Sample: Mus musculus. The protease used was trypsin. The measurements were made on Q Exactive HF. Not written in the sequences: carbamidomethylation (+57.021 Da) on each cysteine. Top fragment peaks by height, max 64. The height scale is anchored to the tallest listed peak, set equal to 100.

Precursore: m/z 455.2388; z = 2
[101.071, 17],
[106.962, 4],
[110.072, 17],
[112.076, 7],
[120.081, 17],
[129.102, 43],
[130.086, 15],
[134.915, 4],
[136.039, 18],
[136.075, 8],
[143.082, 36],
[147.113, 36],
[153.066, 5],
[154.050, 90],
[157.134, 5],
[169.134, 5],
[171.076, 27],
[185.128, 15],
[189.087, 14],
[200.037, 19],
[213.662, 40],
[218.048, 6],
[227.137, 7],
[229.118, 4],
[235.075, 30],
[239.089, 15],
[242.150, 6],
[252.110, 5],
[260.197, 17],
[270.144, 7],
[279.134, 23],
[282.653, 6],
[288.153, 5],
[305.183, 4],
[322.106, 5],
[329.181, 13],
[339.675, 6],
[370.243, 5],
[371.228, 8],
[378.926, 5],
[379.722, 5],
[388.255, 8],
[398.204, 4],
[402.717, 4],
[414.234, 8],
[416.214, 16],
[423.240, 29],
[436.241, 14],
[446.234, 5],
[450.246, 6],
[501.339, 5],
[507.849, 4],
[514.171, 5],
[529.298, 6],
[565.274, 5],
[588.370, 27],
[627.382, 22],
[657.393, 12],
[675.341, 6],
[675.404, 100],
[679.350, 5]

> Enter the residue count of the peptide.
Number of residues: 8.

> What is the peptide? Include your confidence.
SM[Oxidation]SSLQIK 99%

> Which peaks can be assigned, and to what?
y1 +K (147.113), y2 +I (260.197), y3 +Q (388.255), y4 +L (501.339), y5 +S (588.370), y6 +S (675.404), b2 +SM[Oxidation] (235.075), b3 +S (322.106), y1-H2O (129.102), y1-NH3 (130.086), y3-H2O (370.243), y3-NH3 (371.228), y6-H2O (657.393), y7-H2O(2+) (402.717), b2-CH4SO (171.076), precursor-CH4SO(2+) (423.240), precursor-H2O(2+) (446.234), internal SSL-H2O (270.144), internal SSL (288.153), internal SLQ (329.181), internal SSLQ (416.214), immonium Q (101.071)

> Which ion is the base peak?
For m/z 675.404, the assignment is y6: the last 6 residues (SSLQIK), charge 1+.

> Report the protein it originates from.
ATP-dependent RNA helicase DDX19A (Ddx19a, Q61655), residues 19 to 26.

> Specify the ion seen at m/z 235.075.
The peak at m/z 235.075 belongs to b2, i.e. the first 2 residues (SM), charge 1+.